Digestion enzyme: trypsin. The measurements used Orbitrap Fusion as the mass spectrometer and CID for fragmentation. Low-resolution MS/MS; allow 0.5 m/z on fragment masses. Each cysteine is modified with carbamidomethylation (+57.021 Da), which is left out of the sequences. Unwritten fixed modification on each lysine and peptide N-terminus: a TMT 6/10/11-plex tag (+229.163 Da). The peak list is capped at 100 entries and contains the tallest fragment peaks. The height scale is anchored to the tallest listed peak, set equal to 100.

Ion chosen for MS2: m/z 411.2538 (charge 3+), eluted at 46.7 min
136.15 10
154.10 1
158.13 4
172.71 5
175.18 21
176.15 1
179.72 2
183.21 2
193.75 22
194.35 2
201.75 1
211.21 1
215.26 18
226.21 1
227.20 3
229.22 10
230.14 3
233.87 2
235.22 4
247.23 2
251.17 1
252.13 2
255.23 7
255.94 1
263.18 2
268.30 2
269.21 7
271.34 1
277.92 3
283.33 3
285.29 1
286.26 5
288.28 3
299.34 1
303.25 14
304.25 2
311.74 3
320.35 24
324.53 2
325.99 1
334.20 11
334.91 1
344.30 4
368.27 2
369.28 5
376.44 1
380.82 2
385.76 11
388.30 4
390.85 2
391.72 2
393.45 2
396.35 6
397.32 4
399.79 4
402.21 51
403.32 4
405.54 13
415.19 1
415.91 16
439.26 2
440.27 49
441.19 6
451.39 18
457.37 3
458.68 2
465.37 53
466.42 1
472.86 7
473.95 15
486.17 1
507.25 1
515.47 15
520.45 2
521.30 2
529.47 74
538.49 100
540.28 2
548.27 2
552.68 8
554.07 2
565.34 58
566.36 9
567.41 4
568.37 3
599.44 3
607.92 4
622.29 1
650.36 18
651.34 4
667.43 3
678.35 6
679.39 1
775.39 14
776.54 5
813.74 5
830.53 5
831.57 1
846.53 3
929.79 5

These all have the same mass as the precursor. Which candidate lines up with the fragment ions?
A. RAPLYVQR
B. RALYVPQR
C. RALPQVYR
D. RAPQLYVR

It is A, RAPLYVQR.

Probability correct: 0.99
Peak annotations:
- 175.18: y1+
- 303.25: y2+
- 402.21: y3+
- 565.34: y4+
- 283.33: y4++
- 678.35: y5+
- 775.39: y6+
- 388.30: y6++
- 846.53: y7+
- 193.75: b1++
- 457.37: b2+
- 229.22: b2++
- 667.43: b4+
- 334.20: b4++
- 830.53: b5+
- 415.91: b5++
- 465.37: b6++
- 529.47: b7++
- 158.13: y1-NH3+
- 548.27: y4-NH3+
- 440.27: b2-NH3+
- 405.54: prec-H2O+++
- 136.15: imm Y
- 403.32: y3+ M+1
- 441.19: b2-NH3+ M+1
- 566.36: y4+ M+1
- 679.39: y5+ M+1
- 776.54: y6+ M+1
- 831.57: b5+ M+1